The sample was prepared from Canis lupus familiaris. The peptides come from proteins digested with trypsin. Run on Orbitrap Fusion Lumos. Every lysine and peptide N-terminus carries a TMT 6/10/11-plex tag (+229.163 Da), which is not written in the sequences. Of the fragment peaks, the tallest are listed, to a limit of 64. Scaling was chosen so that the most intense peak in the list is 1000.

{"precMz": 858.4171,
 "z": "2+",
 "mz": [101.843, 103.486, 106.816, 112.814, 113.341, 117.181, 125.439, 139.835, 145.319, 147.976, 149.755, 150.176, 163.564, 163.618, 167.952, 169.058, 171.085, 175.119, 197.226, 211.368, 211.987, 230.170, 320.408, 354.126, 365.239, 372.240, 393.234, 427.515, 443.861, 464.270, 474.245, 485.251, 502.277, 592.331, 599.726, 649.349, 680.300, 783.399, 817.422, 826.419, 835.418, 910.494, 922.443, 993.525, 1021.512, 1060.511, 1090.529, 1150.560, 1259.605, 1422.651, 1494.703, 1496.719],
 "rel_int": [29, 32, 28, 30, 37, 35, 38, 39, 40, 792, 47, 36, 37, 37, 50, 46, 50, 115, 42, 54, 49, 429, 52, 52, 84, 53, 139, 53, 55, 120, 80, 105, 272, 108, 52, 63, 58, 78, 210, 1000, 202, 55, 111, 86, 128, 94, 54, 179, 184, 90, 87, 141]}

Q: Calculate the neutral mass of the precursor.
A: By the relation M = (m/z − 1.00728) × 2, M is 1714.820 Da.

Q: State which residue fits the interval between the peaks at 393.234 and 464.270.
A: Gap of 71.036 observed, consistent with residue mass 71.037 for alanine (A).

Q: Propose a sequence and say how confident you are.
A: YAQGADSVEPM[+15.9949]FR (prob. 99%)

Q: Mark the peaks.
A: 175.12 is y1; 393.23 is b1; 464.27 is b2; 592.33 is b3; 649.35 is b4; 835.42 is b6; 922.44 is b7; 1021.51 is b8; 1150.56 is b9; 502.28 is y4-CH4SO; 817.42 is y7-CH4SO; 1060.51 is y10-CH4SO; 1259.61 is y12-CH4SO; 365.24 is a1; 993.53 is a8; 826.42 is p-CH4SO++; 230.17 is whole tag

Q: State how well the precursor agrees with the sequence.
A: The error is +0.5 ppm, given a calculated m/z of 858.4167.